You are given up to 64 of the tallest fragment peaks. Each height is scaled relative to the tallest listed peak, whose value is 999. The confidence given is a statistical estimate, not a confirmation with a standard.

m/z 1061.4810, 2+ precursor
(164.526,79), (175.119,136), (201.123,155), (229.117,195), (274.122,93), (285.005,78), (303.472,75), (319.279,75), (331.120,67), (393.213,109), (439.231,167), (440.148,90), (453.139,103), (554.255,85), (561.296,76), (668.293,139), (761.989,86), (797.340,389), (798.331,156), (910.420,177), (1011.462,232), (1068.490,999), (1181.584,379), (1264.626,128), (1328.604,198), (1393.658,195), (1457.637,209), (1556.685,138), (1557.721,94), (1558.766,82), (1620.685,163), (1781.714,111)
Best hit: EVLC[+57.0215]YEM[+15.9949]LGTIENDTYR
How sure: almost certain
Chemical formula: C90H140N22O33S2
Monoisotopic mass: 2120.9395 Da
Precursor error: +3.8 ppm
Intensity explained: 72%
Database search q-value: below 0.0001
Source protein: Spore membrane component (BATR1942_09340, A0ABM5LYI6)
Measured neutral mass: 2120.947 Da
Order not shown by the fragments: E1-V2, L3-Y5, T15-Y16
Peak annotations: y_1 175.119; y_3 439.231; y_4 554.255; y_5 668.293; y_6 797.340; y_7 910.420; y_8 1011.462; y_9 1068.490; y_10 1181.584; y_11 1328.604; y_12 1457.637; b_2 229.117; y_12-CH4SO 1393.658; a_2 201.123; internal-LC[+57.0215] 274.122; internal-YEM[+15.9949] 440.148; internal-C[+57.0215]YE 453.139

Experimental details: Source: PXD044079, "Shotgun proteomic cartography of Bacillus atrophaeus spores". The biological material was derived from Bacillus atrophaeus ATCC 9372. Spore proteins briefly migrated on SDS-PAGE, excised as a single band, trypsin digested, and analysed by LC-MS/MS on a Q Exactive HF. The proteins were cleaved with trypsin. The instrument was Q Exactive HF.